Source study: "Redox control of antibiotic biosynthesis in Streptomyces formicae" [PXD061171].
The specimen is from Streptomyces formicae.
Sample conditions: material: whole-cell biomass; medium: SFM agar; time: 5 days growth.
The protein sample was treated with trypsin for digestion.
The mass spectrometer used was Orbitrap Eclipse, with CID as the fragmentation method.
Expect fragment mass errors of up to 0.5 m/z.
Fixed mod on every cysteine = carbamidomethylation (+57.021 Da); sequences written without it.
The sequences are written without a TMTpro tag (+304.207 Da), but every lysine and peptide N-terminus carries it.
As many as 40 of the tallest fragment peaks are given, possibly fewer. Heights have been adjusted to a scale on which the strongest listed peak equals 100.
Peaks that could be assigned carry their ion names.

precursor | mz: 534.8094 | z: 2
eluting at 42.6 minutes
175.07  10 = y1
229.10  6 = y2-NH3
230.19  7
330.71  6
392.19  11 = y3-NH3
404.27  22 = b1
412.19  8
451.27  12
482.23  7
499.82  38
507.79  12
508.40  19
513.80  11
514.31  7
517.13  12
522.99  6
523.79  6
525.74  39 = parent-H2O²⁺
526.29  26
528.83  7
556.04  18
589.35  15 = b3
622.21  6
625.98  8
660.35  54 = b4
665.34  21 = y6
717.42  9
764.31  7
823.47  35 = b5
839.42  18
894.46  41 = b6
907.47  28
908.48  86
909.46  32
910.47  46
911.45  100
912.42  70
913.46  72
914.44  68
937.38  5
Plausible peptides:
1) VNAAYAR | 99%
Mods: only the fixed ones
Calculated monoisotopic mass: 1067.6048 Da
Explained intensity: 25%
Backbone bonds with an ion: 5 of 6
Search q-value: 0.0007
From protein: J domain-containing protein (KY5_4105, A0A291QCD3)
Precursor neutral mass: 1067.604 Da